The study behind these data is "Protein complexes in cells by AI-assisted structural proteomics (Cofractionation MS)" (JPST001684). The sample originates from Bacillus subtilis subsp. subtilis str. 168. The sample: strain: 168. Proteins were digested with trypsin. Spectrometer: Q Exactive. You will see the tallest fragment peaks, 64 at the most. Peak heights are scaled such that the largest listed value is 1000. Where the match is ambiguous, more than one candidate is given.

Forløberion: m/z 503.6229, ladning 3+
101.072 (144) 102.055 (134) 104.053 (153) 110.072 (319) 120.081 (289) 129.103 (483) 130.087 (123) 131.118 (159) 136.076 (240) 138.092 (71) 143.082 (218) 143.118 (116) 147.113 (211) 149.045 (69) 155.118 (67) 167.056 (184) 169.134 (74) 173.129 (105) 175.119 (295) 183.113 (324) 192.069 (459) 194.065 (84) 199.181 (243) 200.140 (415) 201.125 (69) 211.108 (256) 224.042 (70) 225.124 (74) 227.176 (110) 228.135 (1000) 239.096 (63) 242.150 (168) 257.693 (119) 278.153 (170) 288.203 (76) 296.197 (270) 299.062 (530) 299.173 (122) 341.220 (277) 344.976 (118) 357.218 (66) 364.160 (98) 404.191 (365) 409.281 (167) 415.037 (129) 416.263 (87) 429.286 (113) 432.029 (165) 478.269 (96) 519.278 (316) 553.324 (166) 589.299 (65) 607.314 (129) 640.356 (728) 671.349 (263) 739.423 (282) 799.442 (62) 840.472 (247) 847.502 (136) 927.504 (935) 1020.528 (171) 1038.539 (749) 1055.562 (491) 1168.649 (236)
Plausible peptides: {"LNLLQSTVSHQLR": 0.99}
Mods: none; Chemical formula: C65H113N21O20; Calculated monoisotopic mass: 1507.8471 Da; Bonds covered: 11 of 12; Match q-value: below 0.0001; Protein: HTH-type transcriptional repressor CzrA (czrA, O31844); Precursor neutral mass: 1507.847 Da; Order not shown by the fragments: L1-N2
Interpreted peaks: 175.119 y(1), 288.203 y(2), 416.263 y(3), 553.324 y(4), 640.356 y(5), 739.423 y(6), 840.472 y(7), 927.504 y(8), 1055.562 y(9), 1168.649 y(10), 228.135 b(2), 341.220 b(3), 1038.539 y(9)-NH3, 519.278 y(9)-H2O 2+, 211.108 b(2)-NH3, 200.140 a(2), 173.129 int(TV-CO), 183.113 int(TV-H2O), 199.181 int(LL-CO), 201.125 int(TV), 227.176 int(LL), 242.150 int(LQ), 101.072 imm(Q), 110.072 imm(H)